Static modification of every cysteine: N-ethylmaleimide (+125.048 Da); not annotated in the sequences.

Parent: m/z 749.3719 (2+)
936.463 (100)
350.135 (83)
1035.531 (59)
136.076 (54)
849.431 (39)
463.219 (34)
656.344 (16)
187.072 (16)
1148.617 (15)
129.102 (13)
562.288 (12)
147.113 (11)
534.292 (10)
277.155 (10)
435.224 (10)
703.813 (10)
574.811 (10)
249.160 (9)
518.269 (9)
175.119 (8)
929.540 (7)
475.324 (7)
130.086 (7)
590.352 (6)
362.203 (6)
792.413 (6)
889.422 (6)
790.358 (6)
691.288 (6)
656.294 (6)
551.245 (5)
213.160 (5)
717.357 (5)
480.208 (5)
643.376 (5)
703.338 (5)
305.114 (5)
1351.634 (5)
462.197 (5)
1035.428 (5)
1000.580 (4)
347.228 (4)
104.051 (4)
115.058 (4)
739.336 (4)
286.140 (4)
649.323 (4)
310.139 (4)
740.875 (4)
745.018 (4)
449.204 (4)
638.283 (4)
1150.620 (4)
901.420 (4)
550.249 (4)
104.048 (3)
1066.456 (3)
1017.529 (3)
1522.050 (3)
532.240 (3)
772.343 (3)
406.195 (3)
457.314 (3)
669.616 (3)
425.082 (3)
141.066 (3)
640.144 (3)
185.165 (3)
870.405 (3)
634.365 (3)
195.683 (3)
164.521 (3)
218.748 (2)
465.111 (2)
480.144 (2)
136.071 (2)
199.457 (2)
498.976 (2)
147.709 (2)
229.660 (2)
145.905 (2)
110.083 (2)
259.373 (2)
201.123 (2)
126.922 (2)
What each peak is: 147.113 y1+; 347.228 y3+; 475.324 y4+; 590.352 y5+; 792.413 y7+; 849.431 y8+; 936.463 y9+; 1035.531 y10+; 518.269 y10++; 1148.617 y11+; 574.811 y11++; 656.344 y12++; 187.072 b2+; 350.135 b3+; 463.219 b4+; 562.288 b5+; 649.323 b6+; 1351.634 b13+; 129.102 y1-H2O+; 130.086 y1-NH3+; 457.314 y4-H2O+; 1017.529 y10-H2O+; 435.224 a4+; 534.292 a5+; 185.165 int(LV-CO); 201.123 int(TV); 213.160 int(LV); 249.160 int(YL-CO); 277.155 int(YL); 406.195 int(EYL); 136.076 imm(Y)
Putative peptide: GEYLVSGSDDKTVK
How sure: almost certain
Modified residues: none; Formula: C64H104N16O25; Calculated mass: 1496.7359 Da; Cleavages seen: 10 of 13; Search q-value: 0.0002; Species: Drosophila melanogaster; Precursor neutral mass: 1496.729 Da; Residues whose order the peaks leave open: G1-E2, S8-D9, T12-V13

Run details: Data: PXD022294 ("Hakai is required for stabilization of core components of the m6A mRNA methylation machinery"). The sample comes from Drosophila melanogaster. Experimental condition: strain: S2R+; material: cells; genotype: control knockdown (lacZ dsRNA). Digestion was done with trypsin. Fragmentation was carried out by HCD, with Q Exactive Plus as the instrument.